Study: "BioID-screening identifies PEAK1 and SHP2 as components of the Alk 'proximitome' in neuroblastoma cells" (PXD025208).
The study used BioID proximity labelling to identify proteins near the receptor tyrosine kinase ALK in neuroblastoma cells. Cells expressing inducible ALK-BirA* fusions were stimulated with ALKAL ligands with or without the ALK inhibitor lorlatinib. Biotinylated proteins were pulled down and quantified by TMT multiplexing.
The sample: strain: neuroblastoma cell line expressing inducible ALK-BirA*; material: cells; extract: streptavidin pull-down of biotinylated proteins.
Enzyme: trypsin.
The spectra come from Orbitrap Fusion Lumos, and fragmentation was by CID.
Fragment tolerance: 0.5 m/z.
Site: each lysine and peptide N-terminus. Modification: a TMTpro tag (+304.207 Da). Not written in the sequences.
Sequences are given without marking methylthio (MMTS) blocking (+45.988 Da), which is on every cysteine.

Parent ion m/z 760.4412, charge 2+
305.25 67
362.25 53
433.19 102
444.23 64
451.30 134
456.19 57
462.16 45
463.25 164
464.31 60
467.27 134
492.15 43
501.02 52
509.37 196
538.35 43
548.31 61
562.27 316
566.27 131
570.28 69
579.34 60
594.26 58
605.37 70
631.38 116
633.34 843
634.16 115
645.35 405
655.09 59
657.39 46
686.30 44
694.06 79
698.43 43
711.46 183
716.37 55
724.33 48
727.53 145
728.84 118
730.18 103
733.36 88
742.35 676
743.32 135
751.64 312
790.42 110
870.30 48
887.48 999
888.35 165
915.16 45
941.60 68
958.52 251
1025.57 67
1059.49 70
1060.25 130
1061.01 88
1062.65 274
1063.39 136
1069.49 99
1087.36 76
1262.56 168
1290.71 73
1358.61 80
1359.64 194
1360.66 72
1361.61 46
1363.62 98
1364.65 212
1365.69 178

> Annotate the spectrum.
y_1 +K = 451.30, y_2 +Q = 579.34, y_4 +PN = 790.42, y_5 +P = 887.48, y_5++ = 444.23, y_6 +A = 958.52, b_1 +G = 362.25, b_2 +A = 433.19, b_3 +E = 562.27, b_4 +A = 633.34, b_8 = 1069.49, a_4 = 605.37, parent-H2O++ = 751.64, b_4 isotope = 634.16, y_5 isotope = 888.35

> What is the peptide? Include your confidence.
GAEAPPNQK - 0.99

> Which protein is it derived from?
Rho GTPase-activating protein 31 (ARHGAP31, Q2M1Z3), residues 1015 to 1023.

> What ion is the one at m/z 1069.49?
The peak at m/z 1069.49 is assigned to b_8, which represents the first 8 residues (GAEAPPNQ), charge 1+.

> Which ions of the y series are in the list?
y1, y2, y4, y5 and y6.

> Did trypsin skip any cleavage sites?
It has none.